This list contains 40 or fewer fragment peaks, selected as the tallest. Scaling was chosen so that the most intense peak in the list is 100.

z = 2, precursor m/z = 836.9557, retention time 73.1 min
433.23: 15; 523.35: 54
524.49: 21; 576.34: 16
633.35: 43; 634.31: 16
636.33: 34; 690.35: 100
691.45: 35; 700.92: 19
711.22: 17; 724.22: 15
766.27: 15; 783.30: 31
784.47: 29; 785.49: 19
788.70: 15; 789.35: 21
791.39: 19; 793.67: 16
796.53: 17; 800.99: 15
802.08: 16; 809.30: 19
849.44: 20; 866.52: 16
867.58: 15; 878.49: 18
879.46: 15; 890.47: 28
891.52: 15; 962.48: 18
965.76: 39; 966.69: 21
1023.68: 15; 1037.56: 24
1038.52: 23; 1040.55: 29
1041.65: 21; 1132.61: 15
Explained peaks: y5 = 576.34 | y6 = 633.35 | y7 = 690.35 | y8 = 789.35 | y9 = 890.47 | y10 = 1037.56 | b5 = 523.35 | b6 = 636.33 | b10 = 1040.55 | y11-H2O = 1132.61 | b8-H2O = 866.52 | b10-NH3 = 1023.68 | b5 13C = 524.49 | y6 13C = 634.31 | y7 13C = 691.45 | y9 13C = 891.52 | b10 13C = 1041.65
Plausible peptides:
* [Delta:H(2)C(2)]-LGVNILFTVGGDGTQR: uncertain, 40%

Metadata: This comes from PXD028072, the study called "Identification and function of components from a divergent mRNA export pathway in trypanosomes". The material is from Trypanosoma cruzi Dm28c. Sample conditions: strain: Dm28c; genotype: wild type. Proteins were subjected to digestion with trypsin. Measurements were performed with LTQ Orbitrap XL ETD as the instrument. The fragment scans are low resolution (about ±0.5 m/z).